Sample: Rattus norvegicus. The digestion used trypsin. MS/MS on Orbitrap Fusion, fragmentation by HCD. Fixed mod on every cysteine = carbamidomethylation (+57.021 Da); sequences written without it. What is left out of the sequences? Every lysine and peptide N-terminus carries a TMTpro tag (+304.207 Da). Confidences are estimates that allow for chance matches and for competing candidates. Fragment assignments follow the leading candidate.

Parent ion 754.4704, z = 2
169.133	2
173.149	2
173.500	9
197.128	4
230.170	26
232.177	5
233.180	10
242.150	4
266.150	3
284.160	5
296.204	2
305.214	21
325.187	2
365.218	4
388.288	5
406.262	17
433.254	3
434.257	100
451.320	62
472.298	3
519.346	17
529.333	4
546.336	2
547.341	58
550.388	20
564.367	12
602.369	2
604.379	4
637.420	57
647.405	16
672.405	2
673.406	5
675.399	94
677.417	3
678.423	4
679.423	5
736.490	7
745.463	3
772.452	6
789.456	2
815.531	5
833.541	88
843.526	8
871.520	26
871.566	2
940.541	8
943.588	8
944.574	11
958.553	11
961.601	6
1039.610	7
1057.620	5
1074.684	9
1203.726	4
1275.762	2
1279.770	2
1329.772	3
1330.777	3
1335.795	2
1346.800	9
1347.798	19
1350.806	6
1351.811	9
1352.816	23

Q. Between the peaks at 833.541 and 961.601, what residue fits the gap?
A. The match is glutamine (Q): gap 128.060, residue mass 128.059.

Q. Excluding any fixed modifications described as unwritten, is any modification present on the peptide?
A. No reportable modification.

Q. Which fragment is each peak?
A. 169.133 int(PV-CO), 197.128 int(PV), 242.150 int(IQ), 266.150 int(PVS-H2O), 284.160 int(PVS), 305.214 tag ion, 325.187 int(QPV), 406.262 a1, 434.257 b1, 451.320 y1, 472.298 y6-H2O^2+, 519.346 a2, 529.333 b2-H2O, 547.341 b2, 550.388 y2, 637.420 y3, 647.405 a3, 675.399 b3, 736.490 y4, 745.463 precursor-H2O^2+, 772.452 b4, 815.531 y5-H2O, 833.541 y5, 843.526 a5, 871.520 b5, 940.541 b6-H2O, 943.588 y6-H2O, 944.574 y6-NH3, 958.553 b6, 961.601 y6, 1039.610 b7-H2O, 1057.620 b7, 1074.684 y7

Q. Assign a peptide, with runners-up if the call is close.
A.
1) EIQPVSVK	high, 99%

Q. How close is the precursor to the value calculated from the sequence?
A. Theoretical m/z = 754.4706, thus error = -0.3 ppm.

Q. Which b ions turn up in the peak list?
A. b1, b2, b3, b4, b5, b6 and b7.